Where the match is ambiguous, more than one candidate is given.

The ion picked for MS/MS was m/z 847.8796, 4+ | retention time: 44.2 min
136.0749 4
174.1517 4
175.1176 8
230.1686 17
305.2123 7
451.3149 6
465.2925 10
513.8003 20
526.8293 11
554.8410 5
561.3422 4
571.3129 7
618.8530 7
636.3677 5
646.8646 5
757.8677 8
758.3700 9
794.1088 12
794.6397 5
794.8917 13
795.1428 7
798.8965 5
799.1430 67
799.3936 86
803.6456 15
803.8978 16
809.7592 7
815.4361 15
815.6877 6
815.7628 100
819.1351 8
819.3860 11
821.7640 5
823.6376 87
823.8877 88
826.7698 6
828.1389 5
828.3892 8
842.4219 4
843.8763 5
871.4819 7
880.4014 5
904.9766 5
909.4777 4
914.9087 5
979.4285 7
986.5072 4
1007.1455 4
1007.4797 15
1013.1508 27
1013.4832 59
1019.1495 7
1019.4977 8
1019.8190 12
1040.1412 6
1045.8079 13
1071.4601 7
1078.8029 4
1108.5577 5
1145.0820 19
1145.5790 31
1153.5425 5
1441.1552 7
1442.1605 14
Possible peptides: {"[TMTpro]-K[TMTpro]SLDS[Phospho]DES[Phospho]EDEEDDYQQK[TMTpro]R": 0.85, "[TMTpro]-K[TMTpro]S[Phospho]LDSDES[Phospho]EDEEDDYQQK[TMTpro]R": 0.05}
Calculated monoisotopic mass: 3387.5214 Da; Mass error: -9.5 ppm; Explained intensity: 9%; Bond coverage: 5 of 18; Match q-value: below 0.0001; Precursor neutral mass: 3387.489 Da; Order taken from the database: K1-D4, S5-D10, E11-D13, Y15-K18
Marked peaks for the first candidate:
Y immonium: 136.0749
y(1): 175.1176
whole tag: 305.2123
y(5)²⁺: 513.8003
b(4)²⁺: 526.8293
b(5)-H3PO4²⁺: 561.3422
y(6)²⁺: 571.3129
b(6)-H3PO4²⁺: 618.8530
y(9)²⁺: 757.8677
y(9)²⁺+i: 758.3700

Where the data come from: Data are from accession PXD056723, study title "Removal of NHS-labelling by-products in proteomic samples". The study's record names Homo sapiens and Bos taurus. Recorded for this sample: strain: Expi293; material: cell line tryptic peptides; treatment: pooled quench conditions; extract: phosphopeptide enriched (Zr IMAC); pooled channels: Tris, hydroxylamine, methylamine quench. Proteins were subjected to digestion with trypsin. Which instrument and fragmentation? Orbitrap Ascend and HCD.